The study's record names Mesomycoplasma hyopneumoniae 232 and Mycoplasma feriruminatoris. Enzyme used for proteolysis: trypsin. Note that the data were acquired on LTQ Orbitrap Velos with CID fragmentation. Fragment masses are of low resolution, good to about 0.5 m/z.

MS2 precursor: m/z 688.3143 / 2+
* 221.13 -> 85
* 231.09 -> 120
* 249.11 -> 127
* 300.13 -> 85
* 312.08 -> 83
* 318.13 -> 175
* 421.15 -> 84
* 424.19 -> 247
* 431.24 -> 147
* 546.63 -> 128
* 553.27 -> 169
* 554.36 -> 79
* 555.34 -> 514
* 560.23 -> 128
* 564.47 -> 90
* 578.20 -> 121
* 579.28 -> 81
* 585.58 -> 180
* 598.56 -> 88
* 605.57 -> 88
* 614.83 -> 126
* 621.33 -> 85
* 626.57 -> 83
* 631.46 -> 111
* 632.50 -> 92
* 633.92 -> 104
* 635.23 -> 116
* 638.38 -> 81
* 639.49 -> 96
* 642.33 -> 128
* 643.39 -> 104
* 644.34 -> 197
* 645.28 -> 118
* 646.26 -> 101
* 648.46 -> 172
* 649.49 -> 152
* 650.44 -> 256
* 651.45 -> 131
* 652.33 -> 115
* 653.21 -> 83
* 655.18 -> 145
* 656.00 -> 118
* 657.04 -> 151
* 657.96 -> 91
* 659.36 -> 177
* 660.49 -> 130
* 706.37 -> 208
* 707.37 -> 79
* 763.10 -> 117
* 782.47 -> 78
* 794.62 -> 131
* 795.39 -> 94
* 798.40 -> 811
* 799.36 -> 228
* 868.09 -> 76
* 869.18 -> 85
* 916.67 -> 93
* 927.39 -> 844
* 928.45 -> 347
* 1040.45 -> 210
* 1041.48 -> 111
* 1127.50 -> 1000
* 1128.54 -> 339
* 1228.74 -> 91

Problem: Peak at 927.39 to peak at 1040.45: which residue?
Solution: Gap of 113.06 observed, consistent with residue mass 113.08 for leucine or isoleucine (L/I).

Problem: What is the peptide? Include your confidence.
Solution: FTSLEMNEYNK (confidence 99%)

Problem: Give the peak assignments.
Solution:
221.13 a2
231.09 b2-H2O
249.11 b2
318.13 b3-H2O
421.15 a4
424.19 y3
431.24 b4-H2O
553.27 y4
554.36 y4 M+1
555.34 y9-H2O++
560.23 b5-H2O
564.47 y9++
578.20 b5
614.83 y10++
798.40 y6
799.36 y6 M+1
927.39 y7
928.45 y7 M+1
1040.45 y8
1041.48 y8 M+1
1127.50 y9
1128.54 y9 M+1

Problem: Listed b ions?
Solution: b2 and b5.

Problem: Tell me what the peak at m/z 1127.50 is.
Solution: mz=1127.50; ion=y9; description=the last 9 residues (SLEMNEYNK), charge 1+

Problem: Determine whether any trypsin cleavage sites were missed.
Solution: None.